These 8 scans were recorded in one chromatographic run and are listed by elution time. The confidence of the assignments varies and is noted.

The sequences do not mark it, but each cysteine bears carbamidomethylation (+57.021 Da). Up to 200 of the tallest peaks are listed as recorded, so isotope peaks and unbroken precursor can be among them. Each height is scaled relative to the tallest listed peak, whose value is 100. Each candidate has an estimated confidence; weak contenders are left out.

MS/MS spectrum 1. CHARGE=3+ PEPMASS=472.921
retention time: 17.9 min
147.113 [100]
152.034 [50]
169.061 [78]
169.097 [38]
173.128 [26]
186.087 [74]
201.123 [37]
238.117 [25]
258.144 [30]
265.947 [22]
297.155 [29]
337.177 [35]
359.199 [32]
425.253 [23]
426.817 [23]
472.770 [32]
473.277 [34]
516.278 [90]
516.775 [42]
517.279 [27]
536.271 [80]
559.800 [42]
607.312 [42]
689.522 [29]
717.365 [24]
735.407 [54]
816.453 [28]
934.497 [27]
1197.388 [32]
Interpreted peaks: y1+ +K = 147.113, y4+ +PYE = 536.271, y5+ +A = 607.312, y6+ +K = 735.407, y8+ +AQ = 934.497, y9++ +P = 516.278, y10++ +S = 559.800, b2+ +GQ = 186.087, y2-H2O+ = 258.144, y6-H2O++ = 359.199, b2-NH3+ = 169.061, internal PA = 169.097, internal LS-CO = 173.128, internal LS = 201.123, internal PAQ = 297.155, internal PAQK = 425.253, y9++ iso1 = 516.775, y9++ iso2 = 517.279
Plausible peptides:
1. GQLSPAQKAPYEK, secure, 99%

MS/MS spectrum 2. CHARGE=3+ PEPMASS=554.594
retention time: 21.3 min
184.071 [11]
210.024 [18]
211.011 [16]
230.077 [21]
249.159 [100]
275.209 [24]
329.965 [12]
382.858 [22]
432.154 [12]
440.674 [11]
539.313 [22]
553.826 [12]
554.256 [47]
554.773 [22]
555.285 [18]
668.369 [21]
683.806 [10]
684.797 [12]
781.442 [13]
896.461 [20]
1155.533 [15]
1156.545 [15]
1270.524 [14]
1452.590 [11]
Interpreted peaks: y2+ +KK = 275.209, y4+ +TY = 539.313, y5+ +E = 668.369, y6+ +L = 781.442, y7+ +D = 896.461, y10+ +GSD = 1155.533, y12-H2O++ = 683.806, a2+ = 249.159, precursor+++ = 554.256, internal ND = 230.077, y10+ iso1 = 1156.545
Plausible peptides:
1. YINDGSDDLETYKK with an M+1 precursor, probable, 90%

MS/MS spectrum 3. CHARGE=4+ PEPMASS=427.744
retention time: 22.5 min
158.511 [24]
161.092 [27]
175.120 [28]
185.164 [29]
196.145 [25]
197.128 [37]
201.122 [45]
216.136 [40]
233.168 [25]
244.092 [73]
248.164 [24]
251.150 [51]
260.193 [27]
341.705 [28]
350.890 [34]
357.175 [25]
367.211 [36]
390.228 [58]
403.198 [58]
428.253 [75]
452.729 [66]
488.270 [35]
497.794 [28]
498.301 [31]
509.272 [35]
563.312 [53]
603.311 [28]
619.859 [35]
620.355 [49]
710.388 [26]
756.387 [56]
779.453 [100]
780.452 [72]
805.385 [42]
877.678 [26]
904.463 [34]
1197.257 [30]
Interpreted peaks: y1+ +R = 175.120, y7++ = 341.705, y8+ +P = 779.453, y8++ = 390.228, y10++ +SK = 497.794, y11++ +M = 563.312, y12++ +I = 619.859, b3+ +IDQ = 357.175, b14-NH3++ = 710.388, a2+ = 201.122, y10++ iso1 = 498.301, y12++ iso1 = 620.355, y8+ iso1 = 780.452
Plausible peptides:
1. IDQIIMSKPAGGPKPR, probable, 90%

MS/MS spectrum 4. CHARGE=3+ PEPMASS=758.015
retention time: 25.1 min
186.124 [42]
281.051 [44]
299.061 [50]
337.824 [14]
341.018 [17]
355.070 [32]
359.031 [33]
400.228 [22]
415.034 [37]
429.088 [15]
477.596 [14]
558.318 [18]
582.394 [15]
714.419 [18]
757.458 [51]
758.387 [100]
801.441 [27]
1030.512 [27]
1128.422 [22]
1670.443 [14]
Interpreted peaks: y6+ = 558.318, y8+ +GV = 714.419, y9+ +S = 801.441, y11+ +ND = 1030.512, b10+ = 1128.422, a2+ = 186.124
Plausible peptides:
1. NVNSDHMESNINDSGVSLGGPK with an M+1 precursor, uncertain, 60%

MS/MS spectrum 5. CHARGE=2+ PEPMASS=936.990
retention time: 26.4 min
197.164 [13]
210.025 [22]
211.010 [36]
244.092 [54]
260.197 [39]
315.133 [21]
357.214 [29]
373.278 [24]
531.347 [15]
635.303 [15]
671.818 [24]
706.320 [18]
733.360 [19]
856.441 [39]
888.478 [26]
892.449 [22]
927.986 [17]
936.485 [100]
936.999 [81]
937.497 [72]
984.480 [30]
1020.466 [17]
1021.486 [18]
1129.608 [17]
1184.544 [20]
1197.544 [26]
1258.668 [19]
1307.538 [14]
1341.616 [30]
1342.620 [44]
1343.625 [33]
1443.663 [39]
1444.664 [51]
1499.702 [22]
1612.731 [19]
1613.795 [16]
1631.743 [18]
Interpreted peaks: y2+ +IK = 260.197, y3+ +L = 373.278, y5+ +SA = 531.347, y8+ +NNE = 888.478, y10+ +LQ = 1129.608, y11+ +E = 1258.668, b3+ +KID = 357.214, b7+ = 856.441, b8+ +Q = 984.480, b11+ +NNE = 1341.616, b13+ +SA = 1499.702, y14-NH3+ = 1613.795, b12-NH3++ = 706.320, precursor-NH3++ = 927.986, precursor++ = 936.485, b11+ iso1 = 1342.620, b11+ iso2 = 1343.625
Plausible peptides:
1. KIDQEELQNNESALIK with an M+1 precursor, secure, 99%

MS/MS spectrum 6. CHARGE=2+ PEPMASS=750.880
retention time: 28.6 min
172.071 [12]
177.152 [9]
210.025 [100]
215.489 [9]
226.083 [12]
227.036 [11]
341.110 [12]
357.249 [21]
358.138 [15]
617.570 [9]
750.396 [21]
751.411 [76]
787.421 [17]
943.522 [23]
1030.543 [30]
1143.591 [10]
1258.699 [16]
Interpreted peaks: y3+ +PLK = 357.249, y7+ = 787.421, y9+ +GV = 943.522, y10+ +S = 1030.543, b2+ +NG = 172.071, b4+ +AD = 358.138, b3-NH3+ = 226.083, b4-NH3+ = 341.110
Plausible peptides:
1. NGADLSGVTEEAPLK, probable, 90%

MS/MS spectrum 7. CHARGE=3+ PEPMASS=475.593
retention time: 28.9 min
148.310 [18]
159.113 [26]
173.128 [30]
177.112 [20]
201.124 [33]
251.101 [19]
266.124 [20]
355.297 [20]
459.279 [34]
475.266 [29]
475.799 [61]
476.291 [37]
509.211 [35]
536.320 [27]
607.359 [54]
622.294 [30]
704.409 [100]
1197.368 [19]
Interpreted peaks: y4+ = 536.320, y5+ +A = 607.359, y6+ +P = 704.409, b5+ = 509.211, b6+ +I = 622.294, internal HQ = 266.124
Plausible peptides:
1. ADHQGIVPAVYVR, probable, 90%

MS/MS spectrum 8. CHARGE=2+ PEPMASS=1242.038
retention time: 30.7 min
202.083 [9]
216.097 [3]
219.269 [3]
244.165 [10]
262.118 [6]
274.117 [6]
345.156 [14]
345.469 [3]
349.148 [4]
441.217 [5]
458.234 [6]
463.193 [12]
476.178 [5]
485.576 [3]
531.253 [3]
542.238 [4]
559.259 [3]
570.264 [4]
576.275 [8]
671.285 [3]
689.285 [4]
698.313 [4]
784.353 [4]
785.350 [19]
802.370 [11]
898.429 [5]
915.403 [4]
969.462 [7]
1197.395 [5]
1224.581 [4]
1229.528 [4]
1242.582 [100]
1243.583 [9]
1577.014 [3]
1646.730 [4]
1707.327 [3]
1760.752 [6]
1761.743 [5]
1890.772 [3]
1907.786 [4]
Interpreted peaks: y2+ +PK = 244.165, y10+ = 1229.528, y15+ = 1760.752, y16+ +F = 1907.786, b2+ +SN = 202.083, b3+ +F = 349.148, b4+ +N = 463.193, b5+ +I = 576.275, y16-NH3+ = 1890.772, b5-NH3+ = 559.259, y15+ iso1 = 1761.743
Plausible peptides:
1. SNFNIFDSNNTDQNNEQEQPK, probable, 90%

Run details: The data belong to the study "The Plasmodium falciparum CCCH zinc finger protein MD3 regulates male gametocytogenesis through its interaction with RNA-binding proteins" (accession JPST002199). The study asks how the CCCH zinc finger protein MD3 controls male gametocyte development in Plasmodium falciparum. Proximity labelling (BioID) of MD3 in gametocytes, followed by mass spectrometry of the biotinylated proteins, was used to map its interaction network. BioID proximity labelling in gametocytes, streptavidin enrichment of biotinylated proteins, then LC-MS/MS proteomics. The sample: organism: Plasmodium falciparum. The digesting enzyme was trypsin. Fragmentation by HCD.